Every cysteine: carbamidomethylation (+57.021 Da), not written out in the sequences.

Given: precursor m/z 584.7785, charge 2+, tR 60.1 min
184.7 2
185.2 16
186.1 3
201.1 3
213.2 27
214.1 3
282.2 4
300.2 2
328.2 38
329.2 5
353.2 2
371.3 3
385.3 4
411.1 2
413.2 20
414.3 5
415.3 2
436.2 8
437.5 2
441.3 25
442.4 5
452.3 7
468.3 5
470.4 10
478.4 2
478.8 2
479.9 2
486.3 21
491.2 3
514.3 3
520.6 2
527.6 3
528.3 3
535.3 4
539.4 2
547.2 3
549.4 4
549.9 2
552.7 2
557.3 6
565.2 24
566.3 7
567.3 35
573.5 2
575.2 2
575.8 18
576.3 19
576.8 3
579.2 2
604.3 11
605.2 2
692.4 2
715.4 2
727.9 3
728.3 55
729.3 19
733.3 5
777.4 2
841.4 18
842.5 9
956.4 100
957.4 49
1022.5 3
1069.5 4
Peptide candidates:
1. VLDIYECEK	near certain
Modifications: only the fixed ones
Formula: C51H81N11O18S
Mass error: -4.9 ppm
Backbone bonds with an ion: 7 of 8
Observed mass: 1167.542 Da
Residues whose order the peaks leave open: C7-E8
Fragment ions: 185.2 [a(2)]; 213.2 [b(2)]; 300.2 [a(3)]; 328.2 [b(3)]; 436.2 [y(3)]; 441.3 [b(4)]; 442.4 [b(4) M+1]; 535.3 [y(8)++]; 547.2 [y(4)-H2O]; 565.2 [y(4)]; 566.3 [y(4) M+1]; 575.8 [prec-H2O++]; 604.3 [b(5)]; 605.2 [b(5) M+1]; 715.4 [b(6)-H2O]; 728.3 [y(5)]; 729.3 [y(5) M+1]; 733.3 [b(6)]; 841.4 [y(6)]; 842.5 [y(6) M+1]; 956.4 [y(7)]; 957.4 [y(7) M+1]; 1022.5 [b(8)]; 1069.5 [y(8)]

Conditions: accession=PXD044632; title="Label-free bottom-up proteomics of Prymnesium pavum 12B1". The sample was obtained from Prymnesium parvum. Sample conditions: strain: 12B1; material: lyophilized cell pellet; extract: tryptic peptides (urea/SDS lysate). Enzyme used for proteolysis: trypsin. Instrument: Orbitrap Fusion; fragmentation: CID. Expect fragment mass errors of up to 0.5 m/z.